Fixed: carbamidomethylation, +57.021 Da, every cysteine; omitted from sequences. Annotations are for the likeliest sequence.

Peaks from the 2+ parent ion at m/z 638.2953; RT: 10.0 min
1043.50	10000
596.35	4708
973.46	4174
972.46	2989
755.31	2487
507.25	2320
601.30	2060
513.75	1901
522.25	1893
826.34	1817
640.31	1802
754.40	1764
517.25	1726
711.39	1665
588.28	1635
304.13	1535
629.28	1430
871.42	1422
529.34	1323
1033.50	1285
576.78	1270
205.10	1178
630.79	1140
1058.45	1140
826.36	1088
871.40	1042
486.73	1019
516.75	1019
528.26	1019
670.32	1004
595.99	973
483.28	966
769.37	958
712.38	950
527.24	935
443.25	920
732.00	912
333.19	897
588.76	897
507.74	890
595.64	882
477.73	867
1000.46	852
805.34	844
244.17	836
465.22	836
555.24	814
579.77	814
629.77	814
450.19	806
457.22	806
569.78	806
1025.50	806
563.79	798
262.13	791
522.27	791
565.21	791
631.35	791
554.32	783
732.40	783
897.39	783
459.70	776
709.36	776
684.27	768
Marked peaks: 1043.50: y10, 596.35: y6, 972.46: y9, 522.25: y10++, 711.39: y7, 304.13: b3, 629.28: precursor-H2O++, 205.10: a2, 1058.45: b10, 871.40: y8, 486.73: y9++, 477.73: y9-H2O++, 629.77: precursor-NH3++, 1025.50: y10-H2O, 565.21: b5
Rank 1: TMATCDHGIAAK
Chance of being right: 0.99
Error: +1.0 ppm
Explained intensity: 36%
Cleavages seen: 6 of 11
Peptide ends: one end was not made by the enzyme

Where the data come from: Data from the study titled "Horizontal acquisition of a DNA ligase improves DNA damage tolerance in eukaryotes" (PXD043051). Origin (species): Adineta vaga. Recorded for this sample: material: whole animal soluble protein extract. Proteins were cut into peptides with trypsin. Recorded on timsTOF Pro.